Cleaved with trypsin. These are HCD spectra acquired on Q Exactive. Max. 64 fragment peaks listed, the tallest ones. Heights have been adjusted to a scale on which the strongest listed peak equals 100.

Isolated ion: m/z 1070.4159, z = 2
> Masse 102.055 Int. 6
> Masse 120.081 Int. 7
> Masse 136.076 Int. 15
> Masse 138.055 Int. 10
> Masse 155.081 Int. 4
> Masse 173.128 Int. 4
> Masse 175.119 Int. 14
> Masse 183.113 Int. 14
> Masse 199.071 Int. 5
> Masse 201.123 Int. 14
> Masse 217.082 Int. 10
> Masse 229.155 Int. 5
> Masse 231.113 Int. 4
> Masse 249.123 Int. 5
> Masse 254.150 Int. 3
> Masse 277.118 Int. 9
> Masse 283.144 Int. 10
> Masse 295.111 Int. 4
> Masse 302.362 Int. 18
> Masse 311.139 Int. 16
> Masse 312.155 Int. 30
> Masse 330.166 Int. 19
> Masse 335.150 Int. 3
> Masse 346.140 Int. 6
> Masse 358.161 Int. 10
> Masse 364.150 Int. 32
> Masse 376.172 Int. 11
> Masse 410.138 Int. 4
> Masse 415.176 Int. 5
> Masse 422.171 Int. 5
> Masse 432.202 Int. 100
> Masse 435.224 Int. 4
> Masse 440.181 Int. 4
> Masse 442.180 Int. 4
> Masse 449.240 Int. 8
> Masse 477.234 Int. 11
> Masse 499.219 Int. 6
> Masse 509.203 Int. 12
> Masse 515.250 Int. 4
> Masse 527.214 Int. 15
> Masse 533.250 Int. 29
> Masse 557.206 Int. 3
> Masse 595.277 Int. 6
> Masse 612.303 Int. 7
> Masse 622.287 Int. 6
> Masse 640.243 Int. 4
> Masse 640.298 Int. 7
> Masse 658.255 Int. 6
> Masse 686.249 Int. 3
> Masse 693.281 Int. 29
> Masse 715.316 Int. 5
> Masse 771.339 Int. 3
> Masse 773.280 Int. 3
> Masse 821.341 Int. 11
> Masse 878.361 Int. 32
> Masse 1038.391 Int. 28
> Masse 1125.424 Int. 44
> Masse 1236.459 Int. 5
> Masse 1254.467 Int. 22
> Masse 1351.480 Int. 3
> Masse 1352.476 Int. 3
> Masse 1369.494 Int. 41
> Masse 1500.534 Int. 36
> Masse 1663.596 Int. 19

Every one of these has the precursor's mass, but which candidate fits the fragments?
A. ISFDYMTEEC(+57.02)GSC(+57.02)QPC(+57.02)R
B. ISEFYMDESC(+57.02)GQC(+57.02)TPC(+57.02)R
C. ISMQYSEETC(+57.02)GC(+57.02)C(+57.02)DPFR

Select B (ISEFYMDESC(+57.02)GQC(+57.02)TPC(+57.02)R).

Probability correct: 99%
Fragment assignments: [(432.20, "y3"), (1125.42, "y9"), (1369.49, "y11"), (1500.53, "y12"), (364.15, "internal SEF"), (878.36, "y7"), (312.16, "b3-18"), (693.28, "y5"), (533.25, "y4"), (1038.39, "y8"), (1254.47, "y10"), (1663.60, "y13"), (330.17, "b3"), (311.14, "internal FY"), (136.08, "immonium Y"), (527.21, "internal SEFY"), (175.12, "y1"), (183.11, "b2-18"), (201.12, "b2"), (477.23, "b4"), (821.34, "y6"), (283.14, "internal FY-28"), (217.08, "internal SE"), (277.12, "internal EF"), (449.24, "a4"), (612.30, "a5"), (120.08, "immonium F"), (640.30, "b5"), (346.14, "internal SEF-18"), (622.29, "b5-18"), (102.06, "immonium E"), (199.07, "internal SE-18"), (415.18, "y3-17"), (422.17, "internal EFY-18"), (1236.46, "y10-18"), (249.12, "internal EF-28"), (173.13, "a2"), (440.18, "internal EFY"), (442.18, "internal FYM"), (295.11, "internal YM"), (410.14, "internal YMD"), (557.21, "internal FYMD"), (1352.48, "y11-17"), (335.15, "y2"), (1351.48, "y11-18"), (771.34, "b6")]